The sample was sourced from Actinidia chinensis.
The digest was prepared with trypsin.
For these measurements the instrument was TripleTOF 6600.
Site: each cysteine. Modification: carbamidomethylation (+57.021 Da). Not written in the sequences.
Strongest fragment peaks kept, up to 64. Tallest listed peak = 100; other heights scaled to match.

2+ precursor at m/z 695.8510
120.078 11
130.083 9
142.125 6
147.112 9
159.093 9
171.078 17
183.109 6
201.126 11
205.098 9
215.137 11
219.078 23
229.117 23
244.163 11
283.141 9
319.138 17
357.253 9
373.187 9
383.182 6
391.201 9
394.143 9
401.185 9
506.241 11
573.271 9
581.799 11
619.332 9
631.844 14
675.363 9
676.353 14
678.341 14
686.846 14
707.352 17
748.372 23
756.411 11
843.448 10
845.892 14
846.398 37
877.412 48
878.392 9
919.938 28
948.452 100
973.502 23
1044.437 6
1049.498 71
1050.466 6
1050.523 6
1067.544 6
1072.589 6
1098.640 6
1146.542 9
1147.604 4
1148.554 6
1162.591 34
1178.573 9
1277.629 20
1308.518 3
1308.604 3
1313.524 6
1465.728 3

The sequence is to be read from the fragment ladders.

The 2+ precursor at m/z 695.8510 corresponds to a neutral mass of 1389.687 Da.

Starting from water plus a proton (19.018), the y series reads from the C-terminus:
y1 147.112: +128.094 = K
y(n) 506.241: +359.129 = a gap (residues unknown)
y(n) 619.332: +113.091 = L/I
y(n) 748.372: +129.040 = E
y(n) 877.412: +129.040 = E
y(n) 948.452: +71.040 = A
y(n) 1049.498: +101.046 = T
y(n) 1162.591: +113.093 = L/I
y(n) 1277.629: +115.038 = D
How far from the last y ion to MH+? 113.07 = L/I

Result: LDLTAEEL(359.129 Da)K, incomplete where a mass is shown. Read L as L or I.

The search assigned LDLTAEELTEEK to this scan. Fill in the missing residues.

Gap 359.129 -> TEE (359.133)
Total: 1389.688 Da calculated, 1389.687 Da from the precursor.

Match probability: 99%
Peak assignments: 147.11 y1 +K, 506.24 y4 +TEE, 619.33 y5 +L, 748.37 y6 +E, 877.41 y7 +E, 948.45 y8 +A, 1049.50 y9 +T, 1162.59 y10 +L, 581.80 y10 2+, 1277.63 y11 +D, 229.12 b2 +LD, 201.13 a2, 686.85 p-H2O 2+, 215.14 int LT